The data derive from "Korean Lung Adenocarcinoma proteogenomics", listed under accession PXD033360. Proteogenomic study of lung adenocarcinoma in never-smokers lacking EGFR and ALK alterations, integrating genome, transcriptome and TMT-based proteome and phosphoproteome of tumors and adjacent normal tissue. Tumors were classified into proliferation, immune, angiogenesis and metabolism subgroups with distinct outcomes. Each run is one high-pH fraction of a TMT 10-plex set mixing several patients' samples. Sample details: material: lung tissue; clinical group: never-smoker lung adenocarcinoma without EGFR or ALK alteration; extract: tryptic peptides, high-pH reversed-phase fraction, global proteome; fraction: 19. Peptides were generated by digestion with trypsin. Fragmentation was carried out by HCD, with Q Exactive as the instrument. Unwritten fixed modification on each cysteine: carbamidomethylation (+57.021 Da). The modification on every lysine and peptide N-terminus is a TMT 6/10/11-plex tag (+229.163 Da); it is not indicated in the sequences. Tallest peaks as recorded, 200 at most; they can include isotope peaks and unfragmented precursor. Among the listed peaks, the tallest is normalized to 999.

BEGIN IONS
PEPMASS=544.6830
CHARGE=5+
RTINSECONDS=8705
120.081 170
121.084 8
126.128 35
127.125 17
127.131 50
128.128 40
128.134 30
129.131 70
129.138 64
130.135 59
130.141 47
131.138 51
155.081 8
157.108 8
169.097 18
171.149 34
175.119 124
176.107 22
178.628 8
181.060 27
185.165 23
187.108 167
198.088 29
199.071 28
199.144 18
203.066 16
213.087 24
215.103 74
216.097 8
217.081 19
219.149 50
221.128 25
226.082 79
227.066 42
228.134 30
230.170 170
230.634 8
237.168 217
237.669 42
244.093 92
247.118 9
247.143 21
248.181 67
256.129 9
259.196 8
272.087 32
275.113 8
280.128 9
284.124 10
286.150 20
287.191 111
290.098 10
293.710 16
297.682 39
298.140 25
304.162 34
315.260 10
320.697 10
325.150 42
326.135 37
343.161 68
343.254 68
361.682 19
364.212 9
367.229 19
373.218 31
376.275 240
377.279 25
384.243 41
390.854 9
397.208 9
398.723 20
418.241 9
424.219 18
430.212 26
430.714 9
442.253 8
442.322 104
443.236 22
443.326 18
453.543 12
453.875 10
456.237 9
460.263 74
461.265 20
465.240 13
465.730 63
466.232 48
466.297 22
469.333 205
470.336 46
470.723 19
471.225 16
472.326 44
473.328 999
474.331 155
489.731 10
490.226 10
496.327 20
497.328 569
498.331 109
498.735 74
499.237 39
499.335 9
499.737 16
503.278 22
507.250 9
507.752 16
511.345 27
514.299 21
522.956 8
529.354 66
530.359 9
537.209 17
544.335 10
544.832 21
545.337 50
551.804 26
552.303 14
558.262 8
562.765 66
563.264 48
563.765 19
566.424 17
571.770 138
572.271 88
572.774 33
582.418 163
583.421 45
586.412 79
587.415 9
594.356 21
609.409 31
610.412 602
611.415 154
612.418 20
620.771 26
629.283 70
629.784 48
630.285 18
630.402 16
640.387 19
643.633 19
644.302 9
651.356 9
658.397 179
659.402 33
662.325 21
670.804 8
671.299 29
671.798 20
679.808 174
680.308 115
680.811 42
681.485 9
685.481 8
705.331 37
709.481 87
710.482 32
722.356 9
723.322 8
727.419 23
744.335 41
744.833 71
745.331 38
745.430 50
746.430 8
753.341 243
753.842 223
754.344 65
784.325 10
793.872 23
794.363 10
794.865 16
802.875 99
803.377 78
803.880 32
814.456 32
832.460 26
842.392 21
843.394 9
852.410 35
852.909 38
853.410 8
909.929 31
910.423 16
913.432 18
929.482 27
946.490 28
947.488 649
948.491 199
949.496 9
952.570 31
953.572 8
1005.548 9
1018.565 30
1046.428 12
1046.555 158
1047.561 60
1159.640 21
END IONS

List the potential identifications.
GPLLVQDVVFTDEM(ox)AHFDRER (confidence 0.90)

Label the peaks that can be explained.
610.41 (b4), 497.33 (b3), 469.33 (a3), 230.17 (whole tag), 120.08 (F immonium), 582.42 (a4), 611.42 (b4 iso1), 175.12 (y1), 287.19 (b1), 498.33 (b3 iso1), 709.48 (b5), 460.26 (y3), 129.13 (tag reporter), 343.16 (int VQD), 129.14 (tag reporter), 465.73 (y7^2+), 130.14 (tag reporter), 131.14 (tag reporter), 127.13 (tag reporter), 466.23 (y7^2+ iso1), 130.14 (tag reporter), 470.34 (a3 iso1), 583.42 (a4 iso1), 384.24 (b2), 128.13 (tag reporter), 705.33 (y5-NH3), 126.13 (tag reporter), 304.16 (y2), 710.48 (b5 iso1), 952.57 (b7), 128.13 (tag reporter), 430.21 (y6^2+), 443.24 (y3-NH3), 842.39 (y6-NH3), 286.15 (y2-H2O), 461.27 (y3 iso1), 612.42 (b4 iso2), 361.68 (y5^2+), 913.43 (y7-NH3), 127.13 (tag reporter), 430.71 (y6^2+ iso1), 681.49 (a5), 722.36 (y5), 843.39 (y6-NH3 iso1), 499.34 (b3 iso2), 121.08 (F immonium iso1), 157.11 (y1-H2O), 230.63 (y3^2+), 259.20 (a1), 953.57 (b7 iso1), 558.26 (y4-NH3), 442.25 (y3-H2O)

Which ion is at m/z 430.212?
For m/z 430.212, the assignment is y6^2+: the last 6 residues (HFDRER), charge 2+.